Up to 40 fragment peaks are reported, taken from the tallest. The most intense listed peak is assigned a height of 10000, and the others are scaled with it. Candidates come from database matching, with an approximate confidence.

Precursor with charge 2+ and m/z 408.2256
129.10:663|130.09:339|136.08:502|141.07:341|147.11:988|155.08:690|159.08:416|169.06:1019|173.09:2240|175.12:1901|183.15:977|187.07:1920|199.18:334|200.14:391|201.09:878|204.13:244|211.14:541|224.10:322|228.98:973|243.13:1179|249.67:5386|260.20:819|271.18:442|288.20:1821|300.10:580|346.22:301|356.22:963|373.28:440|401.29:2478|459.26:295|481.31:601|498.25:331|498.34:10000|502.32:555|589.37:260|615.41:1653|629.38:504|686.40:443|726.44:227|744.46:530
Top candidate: EGMPLIR
Probability correct: 99%
Mods: none; Formula: C35H62N10O10S; Calculated monoisotopic mass: 814.4371 Da; Explained intensity: 64%; Bonds covered: 6 of 6; Neutral mass: 814.437 Da; Residues the ladder does not order: none
Marked peaks:
ion	m/z
y(1)	175.12
y(2)	288.20
y(3)	401.29
y(4)	498.34
y(4)^2	249.67
y(5)	629.38
y(6)	686.40
b(2)	187.07
y(2)-17	271.18
y(4)-17	481.31
b(2)-18	169.06
b(3)-18	300.10
a(2)	159.08
internal PL-28	183.15
internal PL	211.14

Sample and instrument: Conditions of this sample: organism: Metallosphaera javensis and Candidatus Micrarchaeota ARM-1; material: whole cells; treatment: co-culture with symbiont ARM-1. The peptides come from proteins digested with trypsin. Instrument: Orbitrap Exploris 480 (fragmentation by HCD).